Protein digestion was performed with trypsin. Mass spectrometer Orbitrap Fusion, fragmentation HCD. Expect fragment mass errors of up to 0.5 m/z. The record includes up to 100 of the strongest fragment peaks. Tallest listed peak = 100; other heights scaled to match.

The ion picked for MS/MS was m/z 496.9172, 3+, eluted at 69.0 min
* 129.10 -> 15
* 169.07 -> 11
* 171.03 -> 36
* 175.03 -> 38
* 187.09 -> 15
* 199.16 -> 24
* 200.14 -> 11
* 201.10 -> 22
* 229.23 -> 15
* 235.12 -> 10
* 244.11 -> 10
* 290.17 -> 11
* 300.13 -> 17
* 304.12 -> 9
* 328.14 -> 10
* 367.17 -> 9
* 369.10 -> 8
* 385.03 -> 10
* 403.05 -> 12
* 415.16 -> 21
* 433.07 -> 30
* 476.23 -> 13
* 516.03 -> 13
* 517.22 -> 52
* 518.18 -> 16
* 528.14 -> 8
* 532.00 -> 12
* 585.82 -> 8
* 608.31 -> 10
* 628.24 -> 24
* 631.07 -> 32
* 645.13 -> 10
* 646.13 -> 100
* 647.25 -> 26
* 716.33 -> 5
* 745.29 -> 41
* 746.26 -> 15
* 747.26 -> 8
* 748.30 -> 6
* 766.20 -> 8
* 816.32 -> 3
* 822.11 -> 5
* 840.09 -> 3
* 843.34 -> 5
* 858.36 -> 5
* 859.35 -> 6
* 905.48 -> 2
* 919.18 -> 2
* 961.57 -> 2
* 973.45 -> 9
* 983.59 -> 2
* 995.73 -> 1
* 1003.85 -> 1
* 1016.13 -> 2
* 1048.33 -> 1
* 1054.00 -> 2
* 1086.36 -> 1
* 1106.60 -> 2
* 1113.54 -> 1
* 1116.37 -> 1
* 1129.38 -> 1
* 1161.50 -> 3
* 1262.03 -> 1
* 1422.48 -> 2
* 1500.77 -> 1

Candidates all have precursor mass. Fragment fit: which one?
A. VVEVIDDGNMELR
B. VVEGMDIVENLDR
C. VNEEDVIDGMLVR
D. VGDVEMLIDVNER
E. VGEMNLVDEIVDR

(B)

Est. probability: 0.99
Fragment matches:
mz,ion
171.03,a2
175.03,y1
199.16,b2
290.17,y2
300.13,a3
328.14,b3
367.17,b4-H2O
385.03,b4
403.05,y3
516.03,b5
517.22,y4
518.18,y4 M+1
628.24,y5-H2O
631.07,b6
646.13,y5
647.25,y5 M+1
745.29,y6
746.26,y6 M+1
843.34,b8
858.36,y7
973.45,y8
1161.50,y10